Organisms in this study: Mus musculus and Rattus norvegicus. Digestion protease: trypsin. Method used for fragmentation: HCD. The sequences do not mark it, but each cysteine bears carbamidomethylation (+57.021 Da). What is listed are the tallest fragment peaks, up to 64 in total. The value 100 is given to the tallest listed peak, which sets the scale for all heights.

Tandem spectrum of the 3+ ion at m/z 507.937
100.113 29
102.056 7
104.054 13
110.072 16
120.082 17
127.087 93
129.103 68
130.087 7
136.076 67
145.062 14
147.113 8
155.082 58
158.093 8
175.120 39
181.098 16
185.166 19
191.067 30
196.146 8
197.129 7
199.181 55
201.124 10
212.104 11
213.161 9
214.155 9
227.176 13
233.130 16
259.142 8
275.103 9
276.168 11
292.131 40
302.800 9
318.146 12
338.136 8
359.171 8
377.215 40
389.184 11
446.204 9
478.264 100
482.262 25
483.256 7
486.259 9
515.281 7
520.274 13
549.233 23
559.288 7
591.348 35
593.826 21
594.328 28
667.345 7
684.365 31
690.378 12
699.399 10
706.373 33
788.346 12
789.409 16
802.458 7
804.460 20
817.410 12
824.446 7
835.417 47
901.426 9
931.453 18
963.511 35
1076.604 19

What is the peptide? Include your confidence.
GPYQIKEDITTTR (confidence 99%)

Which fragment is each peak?
  102.06 imm E
  127.09 a2
  136.08 imm Y
  155.08 b2
  158.09 y1-NH3
  175.12 y1
  259.14 y2-NH3
  276.17 y2
  292.13 int(YQ)
  318.15 b3
  377.22 y3
  389.18 int(PYQ)
  446.20 b4
  478.26 y4
  482.26 y8++
  486.26 int(IKED)
  559.29 b5
  591.35 y5
  593.83 y10-H2O++
  594.33 y10-H2O++ isotope
  684.37 y11++
  706.37 y6
  817.41 y7-H2O
  835.42 y7
  931.45 b8
  963.51 y8
  1076.60 y9

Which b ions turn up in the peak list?
b2, b3, b4, b5 and b8.

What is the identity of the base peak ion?
m/z 478.264 represents y4, namely the last 4 residues (TTTR), charge 1+.

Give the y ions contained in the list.
y1, y2, y3, y4, y5, y6, y7, y8, y9 and y11.

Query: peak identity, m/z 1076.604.
m/z 1076.604 is assigned as y9, that is, the last 9 residues (IKEDITTTR), charge 1+.